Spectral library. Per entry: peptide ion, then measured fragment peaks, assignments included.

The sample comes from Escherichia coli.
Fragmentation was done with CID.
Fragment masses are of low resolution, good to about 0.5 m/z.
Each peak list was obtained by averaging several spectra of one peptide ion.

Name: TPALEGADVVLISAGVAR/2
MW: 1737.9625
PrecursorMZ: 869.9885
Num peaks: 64
383.3 5 b4
402.3 13 y4
473.3 20 y5
494.3 7 b5-H2O
512.2 11 b5
560.3 100 y6
561.3 21 y6 M+1
622.4 11 b7-H2O
640.3 5 b7
654.4 5
673.4 50 y7
674.4 13 y7 M+1
737.3 6 b8-H2O
755.3 16 b8
756.3 6 b8 M+1
762.0 7 y16-H2O^2+
786.4 55 y8
787.5 18 y8 M+1
788.4 6
819.7 6
826.3 5 a9
834.4 10
835.2 7
836.3 12 b9-H2O
837.2 6 b9-H2O M+1
843.7 6
849.0 7
852.3 18
853.1 7
854.2 23
855.5 10
856.1 5
885.6 17 y9
886.3 6
935.3 10
936.3 6
953.4 21 b10
954.4 9 b10 M+1
984.6 21 y10
985.6 10 y10 M+1
1048.4 11
1066.4 23 b11
1067.5 11 b11 M+1
1099.6 33 y11
1100.7 16 y11 M+1
1101.8 5
1161.5 9
1162.6 5
1170.7 11 y12
1171.7 6 y12 M+1
1179.5 38 b12
1180.5 18 b12 M+1
1181.5 6
1227.7 50 y13
1228.7 25 y13 M+1
1229.7 8
1248.4 5
1266.4 7
1319.5 5
1356.7 27 y14
1357.7 16 y14 M+1
1358.8 5
1469.8 6 y15
1493.6 6
Probability correct: 0.99